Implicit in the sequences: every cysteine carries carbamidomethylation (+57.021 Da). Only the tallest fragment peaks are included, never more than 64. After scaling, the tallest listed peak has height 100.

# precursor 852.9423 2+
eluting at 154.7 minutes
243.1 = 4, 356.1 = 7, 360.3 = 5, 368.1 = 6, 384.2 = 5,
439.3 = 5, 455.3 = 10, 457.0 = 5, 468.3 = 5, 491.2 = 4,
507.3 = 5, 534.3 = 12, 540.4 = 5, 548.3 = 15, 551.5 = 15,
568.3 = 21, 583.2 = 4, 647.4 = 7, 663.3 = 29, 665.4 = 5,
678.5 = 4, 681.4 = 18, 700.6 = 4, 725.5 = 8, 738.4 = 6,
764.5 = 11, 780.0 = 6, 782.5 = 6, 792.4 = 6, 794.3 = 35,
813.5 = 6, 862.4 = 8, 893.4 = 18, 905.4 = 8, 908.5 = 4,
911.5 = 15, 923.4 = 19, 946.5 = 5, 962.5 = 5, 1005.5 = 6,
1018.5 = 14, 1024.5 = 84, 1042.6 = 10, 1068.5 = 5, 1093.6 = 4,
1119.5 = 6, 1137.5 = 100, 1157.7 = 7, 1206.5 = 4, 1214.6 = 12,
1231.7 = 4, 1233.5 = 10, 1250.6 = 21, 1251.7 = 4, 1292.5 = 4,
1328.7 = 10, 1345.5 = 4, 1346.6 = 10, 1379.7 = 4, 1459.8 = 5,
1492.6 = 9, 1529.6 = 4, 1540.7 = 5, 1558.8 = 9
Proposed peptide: VINQILTEMDGMNVK (confidence 0.99)
Modified residues: none; Formula: C72H125N19O24S2; Explained intensity: 73%; Bond coverage: 12 of 14; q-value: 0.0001; Measured neutral mass: 1703.870 Da
Peaks accounted for:
m/z 360.3: y3
m/z 491.2: y4
m/z 548.3: y5
m/z 663.3: y6
m/z 794.3: y7
m/z 923.4: y8
m/z 1024.5: y9
m/z 1137.5: y10
m/z 1250.6: y11
m/z 1492.6: y13
m/z 455.3: b4
m/z 568.3: b5
m/z 681.4: b6
m/z 782.5: b7
m/z 911.5: b8
m/z 1042.6: b9
m/z 1214.6: b11
m/z 1345.5: b12
m/z 1459.8: b13
m/z 1558.8: b14
m/z 905.4: y8-H2O
m/z 1119.5: y10-H2O
m/z 1233.5: y11-NH3
m/z 551.5: b5-NH3
m/z 764.5: b7-H2O
m/z 893.4: b8-H2O
m/z 1328.7: b12-NH3
m/z 1540.7: b14-H2O
m/z 540.4: a5
m/z 1251.7: y11 isotope

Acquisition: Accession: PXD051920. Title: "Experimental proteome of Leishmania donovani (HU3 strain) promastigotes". Source organism: Leishmania donovani. Recorded for this sample: strain: HU3; material: promastigote cells; time: mid-logarithmic growth phase; medium: RPMI with 10% fetal bovine serum and hemin. Digestion: trypsin. Data were collected on LTQ Orbitrap Velos. Fragments were measured at unit resolution, so match them within 0.5 m/z.